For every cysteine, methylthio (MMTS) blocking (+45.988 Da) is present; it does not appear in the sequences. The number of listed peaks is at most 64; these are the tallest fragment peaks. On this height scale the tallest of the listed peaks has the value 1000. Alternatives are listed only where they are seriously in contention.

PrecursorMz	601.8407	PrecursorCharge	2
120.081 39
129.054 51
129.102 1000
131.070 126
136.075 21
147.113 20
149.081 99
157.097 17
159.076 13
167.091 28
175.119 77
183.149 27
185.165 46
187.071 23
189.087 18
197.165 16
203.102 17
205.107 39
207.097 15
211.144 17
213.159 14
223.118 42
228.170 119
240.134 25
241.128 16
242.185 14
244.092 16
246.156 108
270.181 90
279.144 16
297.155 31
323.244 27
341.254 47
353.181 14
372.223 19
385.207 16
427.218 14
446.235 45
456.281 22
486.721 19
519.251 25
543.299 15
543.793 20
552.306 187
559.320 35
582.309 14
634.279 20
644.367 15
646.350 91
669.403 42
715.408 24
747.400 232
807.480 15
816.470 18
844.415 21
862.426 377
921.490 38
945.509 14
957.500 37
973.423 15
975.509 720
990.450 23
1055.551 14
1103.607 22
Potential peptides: {"VKLDTSIAEAR": "99%"}
Modifications: none
Formula: C51H91N15O18
Calculated monoisotopic mass: 1201.6667 Da
Precursor mass error: +0.2 ppm
Explained intensity: 51%
Cleavages seen: 9 of 10
Peak labels: y1 = 175.12, y2 = 246.16, y4 = 446.24, y5 = 559.32, y6 = 646.35, y7 = 747.40, y8 = 862.43, y9 = 975.51, y10 = 1103.61, y10^2 = 552.31, b2 = 228.17, b3 = 341.25, b4 = 456.28, b6 = 644.37, y8-18 = 844.42, y9-18 = 957.50, y10-18^2 = 543.30, y10-17^2 = 543.79, b2-17 = 211.14, b3-18 = 323.24, int(TS) = 189.09, int(KL) = 242.19, int(IAEA) = 385.21

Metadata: Organism of origin: Marchantia polymorpha. Peptides were produced with trypsin as the protease. The instrument in this experiment was Orbitrap Exploris 480; ions were fragmented by HCD.